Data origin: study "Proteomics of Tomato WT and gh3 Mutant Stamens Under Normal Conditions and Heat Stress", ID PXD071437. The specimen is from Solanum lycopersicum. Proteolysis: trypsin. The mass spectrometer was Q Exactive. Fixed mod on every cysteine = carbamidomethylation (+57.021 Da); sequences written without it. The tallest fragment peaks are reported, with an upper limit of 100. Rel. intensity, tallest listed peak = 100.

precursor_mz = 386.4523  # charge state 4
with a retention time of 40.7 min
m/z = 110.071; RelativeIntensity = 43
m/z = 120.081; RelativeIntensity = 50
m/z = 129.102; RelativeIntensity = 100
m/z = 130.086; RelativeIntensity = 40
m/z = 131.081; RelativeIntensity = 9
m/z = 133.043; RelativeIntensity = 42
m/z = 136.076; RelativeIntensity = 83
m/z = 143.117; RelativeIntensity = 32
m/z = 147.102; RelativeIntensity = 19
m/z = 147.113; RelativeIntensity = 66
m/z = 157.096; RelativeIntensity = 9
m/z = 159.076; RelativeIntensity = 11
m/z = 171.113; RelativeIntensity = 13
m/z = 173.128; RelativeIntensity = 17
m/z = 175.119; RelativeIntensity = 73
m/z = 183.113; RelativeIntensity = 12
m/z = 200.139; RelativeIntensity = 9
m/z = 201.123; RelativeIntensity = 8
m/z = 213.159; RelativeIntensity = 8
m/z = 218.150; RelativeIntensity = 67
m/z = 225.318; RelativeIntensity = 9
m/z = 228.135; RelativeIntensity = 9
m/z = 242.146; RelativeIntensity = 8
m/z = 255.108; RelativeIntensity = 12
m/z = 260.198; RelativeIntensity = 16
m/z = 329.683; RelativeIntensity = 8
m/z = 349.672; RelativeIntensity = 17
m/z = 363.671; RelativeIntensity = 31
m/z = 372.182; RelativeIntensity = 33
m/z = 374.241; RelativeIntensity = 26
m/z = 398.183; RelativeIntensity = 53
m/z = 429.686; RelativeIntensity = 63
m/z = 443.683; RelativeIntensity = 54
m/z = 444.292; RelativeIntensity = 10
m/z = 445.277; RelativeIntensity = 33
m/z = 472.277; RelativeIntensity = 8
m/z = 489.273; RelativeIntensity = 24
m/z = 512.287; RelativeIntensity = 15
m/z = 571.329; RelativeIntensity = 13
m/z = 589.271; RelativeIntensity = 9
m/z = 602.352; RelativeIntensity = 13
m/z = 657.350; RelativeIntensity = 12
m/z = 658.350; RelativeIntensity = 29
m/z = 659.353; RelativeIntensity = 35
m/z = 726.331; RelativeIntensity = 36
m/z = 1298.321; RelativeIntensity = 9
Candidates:
  DRPYGHCLVAGVAK: very strong
PTMs: only the fixed ones
Chemical formula: C67H107N21O19S
Theoretical neutral mass: 1541.7773 Da
Mass error: +1.8 ppm
Backbone bonds with an ion: 7 of 13
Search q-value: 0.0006
Protein's organism: Solanum lycopersicum
Precursor neutral mass: 1541.780 Da
Order not shown by the fragments: D1-G5, L8-V9, G11-V12
Peak labels:
  110.071 immonium H
  129.102 y1-H2O
  130.086 y1-NH3
  133.043 immonium C(cam)
  136.076 immonium Y
  147.113 y1
  200.139 y2-H2O
  201.123 y2-NH3
  218.150 y2
  228.135 VAG internal
  255.108 b2-NH3
  363.671 b6²⁺
  374.241 y4
  443.683 b7²⁺
  445.277 y5
  589.271 b5
  726.331 b6